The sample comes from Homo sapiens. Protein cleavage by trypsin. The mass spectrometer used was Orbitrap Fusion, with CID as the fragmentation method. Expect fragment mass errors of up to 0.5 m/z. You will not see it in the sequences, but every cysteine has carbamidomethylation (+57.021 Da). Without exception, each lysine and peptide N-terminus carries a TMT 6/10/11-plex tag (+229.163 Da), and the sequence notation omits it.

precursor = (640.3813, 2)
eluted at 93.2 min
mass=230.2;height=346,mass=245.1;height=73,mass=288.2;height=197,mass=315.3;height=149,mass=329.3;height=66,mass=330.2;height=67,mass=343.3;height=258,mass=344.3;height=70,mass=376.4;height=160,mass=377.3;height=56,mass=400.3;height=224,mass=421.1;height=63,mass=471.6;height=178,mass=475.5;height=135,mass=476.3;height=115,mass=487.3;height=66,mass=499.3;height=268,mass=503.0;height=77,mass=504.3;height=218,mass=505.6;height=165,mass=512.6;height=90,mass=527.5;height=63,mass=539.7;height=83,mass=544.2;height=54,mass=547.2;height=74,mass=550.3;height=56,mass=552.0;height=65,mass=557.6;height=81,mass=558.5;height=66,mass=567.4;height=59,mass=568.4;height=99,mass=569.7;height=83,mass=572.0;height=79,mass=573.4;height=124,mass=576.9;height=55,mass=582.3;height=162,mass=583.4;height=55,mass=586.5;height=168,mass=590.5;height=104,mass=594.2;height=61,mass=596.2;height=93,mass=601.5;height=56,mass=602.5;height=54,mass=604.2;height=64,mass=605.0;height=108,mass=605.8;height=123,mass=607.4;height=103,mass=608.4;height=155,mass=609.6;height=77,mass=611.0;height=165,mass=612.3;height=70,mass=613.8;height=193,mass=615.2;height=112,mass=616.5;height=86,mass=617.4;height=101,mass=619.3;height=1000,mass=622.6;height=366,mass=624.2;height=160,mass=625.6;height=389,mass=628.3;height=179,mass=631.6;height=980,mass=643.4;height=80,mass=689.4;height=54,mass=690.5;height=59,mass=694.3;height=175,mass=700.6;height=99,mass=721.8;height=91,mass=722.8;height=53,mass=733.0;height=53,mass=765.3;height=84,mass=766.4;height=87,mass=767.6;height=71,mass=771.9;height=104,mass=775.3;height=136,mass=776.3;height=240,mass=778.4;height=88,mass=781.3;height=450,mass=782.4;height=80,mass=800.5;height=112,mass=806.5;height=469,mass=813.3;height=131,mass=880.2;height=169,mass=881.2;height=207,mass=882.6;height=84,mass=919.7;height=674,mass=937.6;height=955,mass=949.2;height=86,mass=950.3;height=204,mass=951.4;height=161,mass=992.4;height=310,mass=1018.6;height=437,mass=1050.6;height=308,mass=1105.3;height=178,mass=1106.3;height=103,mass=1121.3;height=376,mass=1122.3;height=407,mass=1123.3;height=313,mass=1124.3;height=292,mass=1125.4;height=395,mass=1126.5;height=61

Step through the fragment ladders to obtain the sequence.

Converting the precursor at m/z 640.3813 (2+) to neutral mass gives 1278.748 Da.

Reading the y ions from the C-terminus, with water plus a proton (19.018) as the start:
y ion 694.3: +675.3 = a stretch of undetermined residues
y ion 781.3: +87.0 = S
y ion 937.6: +156.3 = a gap, perhaps R, or G + V
From the last y ion to the intact peptide (MH+): 342.2 = L/I with the terminal +229.16

For the b series, read from the N-terminus and start from a proton (1.007):
b1 343.3: +342.3 = L/I with the terminal +229.16
b2 400.3: +57.0 = G
b3 499.3: +99.0 = V
b4 586.5: +87.2 = S
b5 643.4: +56.9 = G
b6 806.5: +163.1 = Y
b7 919.7: +113.2 = L/I
b8 1018.6: +98.9 = V
What is left from the last b ion to MH+ less water: 243.1 = a gap, perhaps D + Q, or E + N, or G + W, or R + S

These singly charged ions give only part of the sequence: LGVSGYLV{243.1}. Mass does not tell L from I, so L stands for either.

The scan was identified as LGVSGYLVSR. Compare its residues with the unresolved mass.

SR weighs 243.133, for the gap of 243.1.
Whole peptide: calculated 1278.750 Da, measured 1278.748.

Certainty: confident, 99%
Ion assignments: 245.1: y2-NH3 | 315.3: a1 | 343.3: b1 | 400.3: b2 | 499.3: b3 | 568.4: b4-H2O | 586.5: b4 | 631.6: p-H2O++ | 643.4: b5 | 694.3: y6 | 781.3: y7 | 782.4: y7 13C | 806.5: b6 | 919.7: b7 | 937.6: y9 | 1018.6: b8